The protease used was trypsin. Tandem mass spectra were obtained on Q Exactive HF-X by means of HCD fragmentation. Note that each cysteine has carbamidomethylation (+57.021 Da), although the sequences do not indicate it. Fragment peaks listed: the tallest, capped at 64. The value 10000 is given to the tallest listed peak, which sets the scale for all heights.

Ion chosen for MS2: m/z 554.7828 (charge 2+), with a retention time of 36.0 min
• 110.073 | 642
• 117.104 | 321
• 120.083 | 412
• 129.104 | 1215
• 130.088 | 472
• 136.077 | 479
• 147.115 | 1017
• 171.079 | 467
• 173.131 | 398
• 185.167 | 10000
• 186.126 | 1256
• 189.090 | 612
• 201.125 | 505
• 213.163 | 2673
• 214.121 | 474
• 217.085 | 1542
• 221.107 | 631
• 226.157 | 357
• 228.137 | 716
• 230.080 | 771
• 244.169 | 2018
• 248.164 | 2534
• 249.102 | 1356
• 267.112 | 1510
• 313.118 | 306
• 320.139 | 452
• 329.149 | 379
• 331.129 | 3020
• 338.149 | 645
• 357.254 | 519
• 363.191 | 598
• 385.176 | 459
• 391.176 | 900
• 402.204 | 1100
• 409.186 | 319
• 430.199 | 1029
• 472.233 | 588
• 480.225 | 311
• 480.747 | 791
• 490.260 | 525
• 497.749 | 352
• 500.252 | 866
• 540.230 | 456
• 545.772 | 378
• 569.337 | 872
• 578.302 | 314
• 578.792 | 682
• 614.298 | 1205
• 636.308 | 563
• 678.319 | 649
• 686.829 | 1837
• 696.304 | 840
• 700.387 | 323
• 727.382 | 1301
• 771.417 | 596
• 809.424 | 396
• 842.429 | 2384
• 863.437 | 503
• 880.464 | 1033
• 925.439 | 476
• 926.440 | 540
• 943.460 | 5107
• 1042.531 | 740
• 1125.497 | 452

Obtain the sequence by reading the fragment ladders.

The precursor's neutral mass is 1107.551 Da, given m/z 554.7828 and charge 2+.

Starting from water plus a proton (19.018), the y series reads from the C-terminus:
y1 147.115: +128.097 = K
y2 244.169: +97.054 = P
y3 357.254: +113.085 = L/I
y5 569.337: +212.083 = a gap consistent with D + P
y7 771.417: +202.080 = a gap consistent with A + M, or T + T
Delta (MH+ - last y): 337.14 = an open gap

b series, N-terminal residue first, counted from a proton (1.007):
b2 267.112: +266.105 = a gap consistent with E + H
b3 338.149: +71.037 = A
b4 409.186: +71.037 = A
b5 540.230: +131.044 = M

Together the steps give [266.105]AAM[212.083]LPK, with each open stretch written as its mass. Each L may be isoleucine.

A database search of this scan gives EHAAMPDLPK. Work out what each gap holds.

EH accounts for the 266.105 gap (calc. 266.102).
PD accounts for the 212.083 gap (calc. 212.080).
Calculated mass 1107.538 Da; observed 1107.551 Da.

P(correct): 0.99
Matched peaks: 147.12 = y1, 244.17 = y2, 357.25 = y3, 569.34 = y5, 771.42 = y7, 490.26 = y9++, 267.11 = b2, 338.15 = b3, 409.19 = b4, 540.23 = b5, 129.10 = y1-H2O, 130.09 = y1-NH3, 226.16 = y2-H2O, 249.10 = b2-H2O, 320.14 = b3-H2O, 391.18 = b4-H2O, 545.77 = precursor-H2O++, 110.07 = immonium H